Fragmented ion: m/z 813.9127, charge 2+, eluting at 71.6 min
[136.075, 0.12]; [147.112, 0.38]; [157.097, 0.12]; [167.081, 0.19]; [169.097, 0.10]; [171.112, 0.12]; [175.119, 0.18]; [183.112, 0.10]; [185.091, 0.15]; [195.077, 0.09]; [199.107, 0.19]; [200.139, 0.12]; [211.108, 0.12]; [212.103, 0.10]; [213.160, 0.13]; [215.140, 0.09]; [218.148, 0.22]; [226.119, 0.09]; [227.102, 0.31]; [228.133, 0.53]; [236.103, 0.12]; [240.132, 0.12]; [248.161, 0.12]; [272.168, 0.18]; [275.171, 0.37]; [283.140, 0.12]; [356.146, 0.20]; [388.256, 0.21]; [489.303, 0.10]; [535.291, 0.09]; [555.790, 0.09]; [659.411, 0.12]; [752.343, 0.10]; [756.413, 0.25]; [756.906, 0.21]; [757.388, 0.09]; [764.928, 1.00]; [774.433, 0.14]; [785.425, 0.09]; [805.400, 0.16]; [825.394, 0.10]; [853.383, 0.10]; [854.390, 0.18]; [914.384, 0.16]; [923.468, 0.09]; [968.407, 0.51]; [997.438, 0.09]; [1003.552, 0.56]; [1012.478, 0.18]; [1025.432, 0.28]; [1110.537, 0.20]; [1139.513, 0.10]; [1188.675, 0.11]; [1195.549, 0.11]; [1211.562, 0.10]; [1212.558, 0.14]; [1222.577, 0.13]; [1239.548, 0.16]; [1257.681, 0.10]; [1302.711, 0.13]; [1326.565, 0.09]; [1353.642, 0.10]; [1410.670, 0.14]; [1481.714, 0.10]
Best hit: DREGFFTN(deam)GLTLGAK - 0.99
Molecular formula: C72H111N19O24
Error: +3.6 ppm
Bonds covered: 9 of 14
From protein: Profilin-2 (Pfn2, Q9JJV2)
Protein positions: 55-69
Precursor neutral mass: 1625.811 Da
Stretches of unproven order: D1-F6
Fragment assignments:
147.112 y1
200.139 y2-18
218.148 y2
275.171 y3
388.256 y4
489.303 y5
659.411 y7
752.343 b6
756.413 y8-18
774.433 y8
805.400 prec-17^2
825.394 a7
853.383 b7
968.407 b8
997.438 a9
1025.432 b9
1211.562 a11
1212.558 a11 M+1
1239.548 b11

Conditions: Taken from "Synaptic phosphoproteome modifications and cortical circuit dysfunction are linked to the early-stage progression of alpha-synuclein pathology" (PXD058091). Sample source (organism): Mus musculus. Experimental condition: strain: C57; material: sensorimotor cortex homogenate; treatment: alpha-synuclein preformed fibrils; time: 3 months post-injection; extract: phosphopeptide enrichment (PolyMAC). Protease: trypsin. The instrument was Orbitrap Fusion Lumos, and the fragmentation method was HCD.